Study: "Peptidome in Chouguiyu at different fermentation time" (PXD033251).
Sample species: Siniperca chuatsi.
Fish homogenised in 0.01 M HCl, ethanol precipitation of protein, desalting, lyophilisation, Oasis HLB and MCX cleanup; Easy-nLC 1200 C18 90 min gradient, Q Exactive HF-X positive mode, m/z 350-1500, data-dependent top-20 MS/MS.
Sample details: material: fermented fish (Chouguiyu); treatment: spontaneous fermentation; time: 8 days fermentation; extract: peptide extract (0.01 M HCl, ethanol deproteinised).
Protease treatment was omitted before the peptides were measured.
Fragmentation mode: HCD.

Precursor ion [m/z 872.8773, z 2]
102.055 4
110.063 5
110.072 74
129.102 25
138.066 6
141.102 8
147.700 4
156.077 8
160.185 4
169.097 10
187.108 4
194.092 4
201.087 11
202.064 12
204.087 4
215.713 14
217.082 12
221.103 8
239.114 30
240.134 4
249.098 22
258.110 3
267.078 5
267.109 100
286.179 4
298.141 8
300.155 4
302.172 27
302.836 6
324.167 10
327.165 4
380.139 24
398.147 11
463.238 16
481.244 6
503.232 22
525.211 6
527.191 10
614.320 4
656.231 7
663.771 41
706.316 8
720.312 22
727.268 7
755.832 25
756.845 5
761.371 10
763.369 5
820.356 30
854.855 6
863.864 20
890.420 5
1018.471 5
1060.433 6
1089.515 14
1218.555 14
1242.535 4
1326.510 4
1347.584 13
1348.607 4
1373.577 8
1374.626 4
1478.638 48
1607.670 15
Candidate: HEMEEAQERADIAES [99%]
Formula: C69H109N21O30S
Calculated monoisotopic mass: 1743.7370 Da
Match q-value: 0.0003
Precursor neutral mass: 1743.740 Da
Residues the ladder does not order: R9-D11
Assignments:
267.11  b2
110.07  immonium H
1478.64  y13
663.77  b11++
239.11  a2
820.36  b14++
755.83  b13++
380.14  b3-H2O
249.10  b2-H2O
720.31  b12++
863.86  parent-H2O++
1607.67  y14
1218.56  y11
1089.52  y10
1347.58  y12
217.08  y2-H2O
201.09  internal-EA
398.15  b3
527.19  b4
761.37  y7
656.23  b5
727.27  b6
890.42  y8
1018.47  y9
102.06  immonium E
300.16  internal-ADI
258.11  internal-QE